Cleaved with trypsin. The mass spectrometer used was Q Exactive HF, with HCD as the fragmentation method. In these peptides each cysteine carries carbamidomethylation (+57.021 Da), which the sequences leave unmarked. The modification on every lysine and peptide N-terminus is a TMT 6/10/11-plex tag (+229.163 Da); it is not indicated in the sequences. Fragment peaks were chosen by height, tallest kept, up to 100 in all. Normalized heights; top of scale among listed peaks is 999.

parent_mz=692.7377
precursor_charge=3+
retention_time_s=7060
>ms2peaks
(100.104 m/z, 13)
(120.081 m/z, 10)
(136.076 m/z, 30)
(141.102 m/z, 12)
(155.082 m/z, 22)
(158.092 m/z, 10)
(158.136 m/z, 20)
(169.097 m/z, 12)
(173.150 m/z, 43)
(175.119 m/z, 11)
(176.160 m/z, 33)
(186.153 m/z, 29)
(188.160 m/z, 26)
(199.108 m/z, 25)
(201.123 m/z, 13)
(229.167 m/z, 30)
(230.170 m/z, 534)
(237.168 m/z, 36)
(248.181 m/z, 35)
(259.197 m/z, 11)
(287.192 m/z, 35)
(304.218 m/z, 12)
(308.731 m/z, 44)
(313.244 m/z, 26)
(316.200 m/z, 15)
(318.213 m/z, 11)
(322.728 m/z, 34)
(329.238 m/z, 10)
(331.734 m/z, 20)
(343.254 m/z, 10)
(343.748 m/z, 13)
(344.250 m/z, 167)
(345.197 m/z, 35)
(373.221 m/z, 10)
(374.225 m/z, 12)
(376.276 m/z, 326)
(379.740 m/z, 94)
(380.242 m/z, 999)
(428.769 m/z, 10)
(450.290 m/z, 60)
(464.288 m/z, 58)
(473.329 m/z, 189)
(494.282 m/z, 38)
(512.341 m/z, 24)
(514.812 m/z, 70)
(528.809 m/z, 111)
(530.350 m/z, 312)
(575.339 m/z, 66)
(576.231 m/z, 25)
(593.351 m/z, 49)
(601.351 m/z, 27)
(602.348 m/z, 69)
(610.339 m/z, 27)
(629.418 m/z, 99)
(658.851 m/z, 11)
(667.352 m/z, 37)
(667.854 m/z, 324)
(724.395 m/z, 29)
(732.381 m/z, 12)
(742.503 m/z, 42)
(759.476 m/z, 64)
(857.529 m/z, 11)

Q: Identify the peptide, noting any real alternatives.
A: GKDPAEYDLVGPK [almost certain, 99%]

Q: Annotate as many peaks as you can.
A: 380.242 = b3 2+; 230.170 = intact tag; 376.276 = y1; 667.854 = b8 2+; 530.350 = y3; 473.329 = y2; 528.809 = b6 2+; 629.418 = y4; 759.476 = b3; 464.288 = b5 2+; 742.503 = y5; 237.168 = y2 2+; 287.192 = b1; 322.728 = b2 2+; 136.076 = immonium Y; 724.395 = b9 2+; 610.339 = b7 2+; 576.231 = int. PAEYD; 512.341 = y3-H2O; 155.082 = int. GP; 141.102 = int. PA-CO; 169.097 = int. PA; 857.529 = y6; 658.851 = b8-H2O 2+; 259.197 = a1; 428.769 = b4 2+

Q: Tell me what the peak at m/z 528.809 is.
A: Assignment for m/z 528.809: b6 2+, i.e. the first 6 residues (GKDPAE), charge 2+.

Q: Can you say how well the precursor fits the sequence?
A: The mass error is +2.0 ppm, as the calculated m/z is 692.7363.